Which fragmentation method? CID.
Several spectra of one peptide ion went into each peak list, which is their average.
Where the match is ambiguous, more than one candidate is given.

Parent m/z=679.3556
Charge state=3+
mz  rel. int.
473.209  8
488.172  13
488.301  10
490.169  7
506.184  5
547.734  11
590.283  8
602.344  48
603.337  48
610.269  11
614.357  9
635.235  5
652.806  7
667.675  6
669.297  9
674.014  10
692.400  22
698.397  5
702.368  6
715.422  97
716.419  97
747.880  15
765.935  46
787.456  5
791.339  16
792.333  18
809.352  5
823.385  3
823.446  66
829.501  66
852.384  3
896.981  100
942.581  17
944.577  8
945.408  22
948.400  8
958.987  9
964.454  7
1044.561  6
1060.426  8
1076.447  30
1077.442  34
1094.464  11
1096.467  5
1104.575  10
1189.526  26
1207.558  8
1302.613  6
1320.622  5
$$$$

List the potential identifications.
ENFDFRPGMIIIN[+0.9840]LDLK
Match probability: 99%

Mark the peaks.
473.209 b8-H2O++
488.172 b4-H2O
488.301 y4
506.184 b4
547.734 b9++
603.337 y5
614.357 y11++
635.235 b5-H2O
692.400 y12++
698.397 y6-H2O
716.419 y6
765.935 y13++
791.339 b6-H2O
792.333 b6-NH3
809.352 b6
823.446 y14++
829.501 y7
896.981 y15++
942.581 y8
945.408 b8-H2O
1076.447 b9-H2O
1077.442 b9-NH3
1094.464 b9
1189.526 b10-H2O
1207.558 b10
1302.613 b11-H2O
1320.622 b11

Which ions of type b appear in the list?
b4, b6, b9, b10 and b11.

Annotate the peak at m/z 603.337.
m/z 603.337 is labelled y5, which refers to the last 5 residues (NLDLK), charge 1+.

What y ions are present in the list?
y4, y5, y6, y7, y8, y11, y12, y13, y14 and y15.